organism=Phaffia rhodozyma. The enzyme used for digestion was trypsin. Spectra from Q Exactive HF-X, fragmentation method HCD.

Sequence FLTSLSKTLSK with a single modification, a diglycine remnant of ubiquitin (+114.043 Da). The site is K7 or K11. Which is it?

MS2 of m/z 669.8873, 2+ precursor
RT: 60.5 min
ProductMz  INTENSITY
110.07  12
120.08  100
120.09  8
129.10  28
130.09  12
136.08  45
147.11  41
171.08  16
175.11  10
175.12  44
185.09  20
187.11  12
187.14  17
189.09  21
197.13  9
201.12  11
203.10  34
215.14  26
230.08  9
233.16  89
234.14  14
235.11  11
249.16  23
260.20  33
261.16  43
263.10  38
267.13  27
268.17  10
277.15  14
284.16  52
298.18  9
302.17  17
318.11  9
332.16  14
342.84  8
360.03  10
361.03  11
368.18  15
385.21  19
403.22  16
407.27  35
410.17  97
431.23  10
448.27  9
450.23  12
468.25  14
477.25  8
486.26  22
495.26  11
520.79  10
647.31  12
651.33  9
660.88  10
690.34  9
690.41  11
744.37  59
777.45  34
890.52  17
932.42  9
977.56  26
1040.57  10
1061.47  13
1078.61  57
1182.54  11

For y1 at 147.11, y2 at 234.14 and y4 at 448.27, K7 gives a match and placement on K11 gives none. K7 is the site: FLTSLSK[+114.0429]TLSK.

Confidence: 99%
Labelled peaks: 120.08 imm F | 129.10 y1-H2O | 130.09 y1-NH3 | 147.11 y1 | 233.16 a2 | 234.14 y2 | 261.16 b2 | 284.16 internal LTS-H2O | 302.17 internal LTS | 431.23 b4-H2O | 448.27 y4 | 660.88 p-H2O++ | 690.41 y5 | 777.45 y6 | 890.52 y7 | 977.56 y8 | 1078.61 y9